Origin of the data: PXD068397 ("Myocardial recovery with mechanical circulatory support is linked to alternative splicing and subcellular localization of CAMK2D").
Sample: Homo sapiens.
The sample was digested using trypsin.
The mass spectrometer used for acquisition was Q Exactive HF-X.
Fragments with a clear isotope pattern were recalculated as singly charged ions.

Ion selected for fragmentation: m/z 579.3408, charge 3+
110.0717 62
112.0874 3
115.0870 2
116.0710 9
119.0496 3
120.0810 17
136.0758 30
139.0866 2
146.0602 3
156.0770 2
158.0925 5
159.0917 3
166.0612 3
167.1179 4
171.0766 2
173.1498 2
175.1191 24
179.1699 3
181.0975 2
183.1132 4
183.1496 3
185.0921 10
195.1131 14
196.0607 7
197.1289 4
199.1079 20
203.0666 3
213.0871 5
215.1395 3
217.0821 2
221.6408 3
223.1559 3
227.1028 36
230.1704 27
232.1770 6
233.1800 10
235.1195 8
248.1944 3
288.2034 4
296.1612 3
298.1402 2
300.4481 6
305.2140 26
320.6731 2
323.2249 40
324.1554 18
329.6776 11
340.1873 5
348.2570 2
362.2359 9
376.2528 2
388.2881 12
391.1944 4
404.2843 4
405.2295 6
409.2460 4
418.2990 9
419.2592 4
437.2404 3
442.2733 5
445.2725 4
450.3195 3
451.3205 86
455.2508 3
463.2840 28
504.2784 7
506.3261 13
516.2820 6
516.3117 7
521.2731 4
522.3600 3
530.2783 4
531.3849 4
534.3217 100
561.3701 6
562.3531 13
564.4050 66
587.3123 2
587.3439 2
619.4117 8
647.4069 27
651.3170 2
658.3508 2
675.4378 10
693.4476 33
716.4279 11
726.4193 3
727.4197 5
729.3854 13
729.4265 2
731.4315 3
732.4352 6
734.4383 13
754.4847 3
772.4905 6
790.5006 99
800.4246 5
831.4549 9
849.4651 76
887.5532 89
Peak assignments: internal-PP-CO at 167.12; internal-DP-CO at 185.09; internal-PP at 195.11; internal-PE-CO at 199.11; internal-SD at 203.07; internal-DP at 213.09; internal-PE at 227.10; intact tag at 305.21; internal-PPE at 324.16; internal-PEL at 340.19; b1+ at 362.24; internal-PPEL at 437.24; b2-H2O+ at 445.27; y1+ at 451.32; b2+ at 463.28; a3+ at 506.33; b3-H2O+ at 516.31; b3+ at 534.32; y2+ at 564.41; a4+ at 619.41; b4+ at 647.41; y3-H2O+ at 675.44; y3+ at 693.45; b5-H2O+ at 716.43; b5+ at 734.44; y4-H2O+ at 772.49; y4+ at 790.50; b6-H2O+ at 831.45; b6+ at 849.47; y5+ at 887.55
Candidate: [TMTpro]-GTAISDPPELK[TMTpro], probability 0.99
Elemental formula: C65[13C]14H132N14[15N]4O24
Precursor error: -0.4 ppm
Backbone bonds with an ion: 10 of 10
Residues whose order the peaks leave open: none